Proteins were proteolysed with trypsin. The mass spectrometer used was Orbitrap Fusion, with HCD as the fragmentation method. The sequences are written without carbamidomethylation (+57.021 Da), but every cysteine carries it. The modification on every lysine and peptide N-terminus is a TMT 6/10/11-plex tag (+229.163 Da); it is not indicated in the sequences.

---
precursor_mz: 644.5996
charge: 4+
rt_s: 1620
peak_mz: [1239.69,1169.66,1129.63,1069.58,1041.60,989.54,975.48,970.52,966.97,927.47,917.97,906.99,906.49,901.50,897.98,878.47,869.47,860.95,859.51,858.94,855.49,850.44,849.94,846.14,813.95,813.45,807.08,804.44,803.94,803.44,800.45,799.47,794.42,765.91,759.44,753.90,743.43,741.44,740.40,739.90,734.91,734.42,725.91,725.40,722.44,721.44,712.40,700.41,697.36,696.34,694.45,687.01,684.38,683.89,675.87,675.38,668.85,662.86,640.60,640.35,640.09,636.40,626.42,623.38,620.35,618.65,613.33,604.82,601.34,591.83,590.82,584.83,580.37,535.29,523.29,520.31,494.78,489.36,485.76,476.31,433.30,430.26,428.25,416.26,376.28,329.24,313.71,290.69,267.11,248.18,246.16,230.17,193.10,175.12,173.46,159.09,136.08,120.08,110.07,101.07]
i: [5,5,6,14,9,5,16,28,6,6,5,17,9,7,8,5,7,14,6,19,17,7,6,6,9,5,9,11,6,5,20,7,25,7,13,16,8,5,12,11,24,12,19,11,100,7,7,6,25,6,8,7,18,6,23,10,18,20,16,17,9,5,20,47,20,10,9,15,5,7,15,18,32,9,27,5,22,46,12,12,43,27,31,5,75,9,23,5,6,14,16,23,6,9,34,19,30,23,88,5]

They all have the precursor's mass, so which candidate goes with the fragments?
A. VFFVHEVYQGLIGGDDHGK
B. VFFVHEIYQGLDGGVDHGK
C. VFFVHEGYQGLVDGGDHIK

Option: C; peptide: VFFVHEGYQGLVDGGDHIK. Matched b and y fragment ions: 13 for A, 14 for B and 36 for C.

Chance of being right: 0.99
What each peak is:
  101.07 imm Q
  110.07 imm H
  120.08 imm F
  136.08 imm Y
  230.17 tag ion
  267.11 int HE
  313.71 y3^2+
  329.24 b1
  376.28 y1
  428.25 y6^2+
  430.26 b5^2+
  476.31 b2
  485.76 y7^2+
  489.36 y2
  494.78 b6^2+
  523.29 b7^2+
  535.29 y8^2+
  591.83 y9^2+
  604.82 b8^2+
  618.65 y15^3+
  620.35 y10^2+
  623.38 b3
  626.42 y3
  640.09 precursor-H2O^4+
  640.35 precursor-NH3^4+
  640.60 precursor-NH3^4+ isotope
  668.85 b9^2+
  675.87 y11-NH3^2+
  684.38 y11^2+
  694.45 a4
  696.34 b17^3+
  697.36 b10^2+
  722.44 b4
  741.44 y4
  753.90 b11^2+
  765.91 y12^2+
  794.42 y13^2+
  803.44 b12^2+
  849.94 y14-H2O^2+
  850.44 y14-H2O^2+ isotope
  855.49 y6
  858.94 y14^2+
  860.95 b13^2+
  917.97 b15^2+
  927.47 y15^2+
  966.97 b16-NH3^2+
  970.52 y7
  975.48 b16^2+
  1069.58 y8
  1239.69 y10
Probably co-isolated: IEEVVLEAR, 2+, precursor 643.88. Ions: y1 175.12, y2 246.16, b3 601.34, b4 700.41, b5 799.47, b7 1041.60